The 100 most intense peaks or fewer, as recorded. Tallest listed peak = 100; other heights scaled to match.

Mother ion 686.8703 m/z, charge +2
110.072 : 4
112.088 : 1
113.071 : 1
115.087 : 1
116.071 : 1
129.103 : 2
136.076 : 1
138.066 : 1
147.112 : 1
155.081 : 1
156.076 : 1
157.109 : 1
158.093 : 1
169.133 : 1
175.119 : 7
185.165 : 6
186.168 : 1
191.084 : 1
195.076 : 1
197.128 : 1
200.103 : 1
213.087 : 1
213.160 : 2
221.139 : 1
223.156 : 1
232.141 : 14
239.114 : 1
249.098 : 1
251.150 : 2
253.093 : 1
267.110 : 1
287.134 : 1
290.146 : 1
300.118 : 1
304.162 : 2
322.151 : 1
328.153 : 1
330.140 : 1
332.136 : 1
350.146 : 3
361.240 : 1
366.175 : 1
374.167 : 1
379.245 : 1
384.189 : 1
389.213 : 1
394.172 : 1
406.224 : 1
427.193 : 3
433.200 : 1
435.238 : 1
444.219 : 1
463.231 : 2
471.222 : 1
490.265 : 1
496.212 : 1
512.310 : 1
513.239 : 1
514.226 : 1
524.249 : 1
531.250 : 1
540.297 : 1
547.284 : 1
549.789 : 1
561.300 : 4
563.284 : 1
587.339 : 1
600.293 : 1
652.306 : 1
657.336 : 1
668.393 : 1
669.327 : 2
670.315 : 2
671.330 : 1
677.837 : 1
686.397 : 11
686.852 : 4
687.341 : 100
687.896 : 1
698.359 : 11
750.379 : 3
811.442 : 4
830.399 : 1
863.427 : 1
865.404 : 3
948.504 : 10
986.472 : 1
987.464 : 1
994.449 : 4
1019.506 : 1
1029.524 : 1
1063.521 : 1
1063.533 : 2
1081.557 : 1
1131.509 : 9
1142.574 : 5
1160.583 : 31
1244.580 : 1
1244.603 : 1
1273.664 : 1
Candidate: VIPDHLHATVDR
Confidence: 99%
Runners-up: n/a
Modifications: none; Theoretical neutral mass: 1371.7259 Da; Precursor mass error: +0.1 ppm; Explained intensity: 35%; Protein: Phosphoribosylformylglycinamidine cyclo-ligase (purM, A0ABY3Z876); Order taken from the database: none
Matched peaks: y1 (175.119), y2 (290.146), y3 (389.213), y4 (490.265), y5 (561.300), y6 (698.359), y7 (811.442), y7++ (406.224), y8 (948.504), y9 (1063.533), y10 (1160.583), y11 (1273.664), b2 (213.160), y1-H2O (157.109), y1-NH3 (158.093), y10-H2O (1142.574), a2 (185.165), internal-PD (213.087), internal-HL-CO (223.156), internal-HL (251.150), internal-DH (253.093), internal-PDH (350.146), internal-DHL (366.175), internal-IPDH (463.231), internal-PDHLH (600.293), internal-PDHLHA (671.330), H immonium (110.072), R-NH3 immonium (112.088), a2 13C (186.168)

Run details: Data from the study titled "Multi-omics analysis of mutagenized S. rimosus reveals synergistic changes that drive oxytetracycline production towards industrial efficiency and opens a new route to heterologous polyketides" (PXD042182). Species of origin: Streptomyces rimosus subsp. rimosus. Sample details: material: cells. Proteins were digested with trypsin. Measured on Q Exactive HF. Note that fragments of known charge are reported as if singly charged.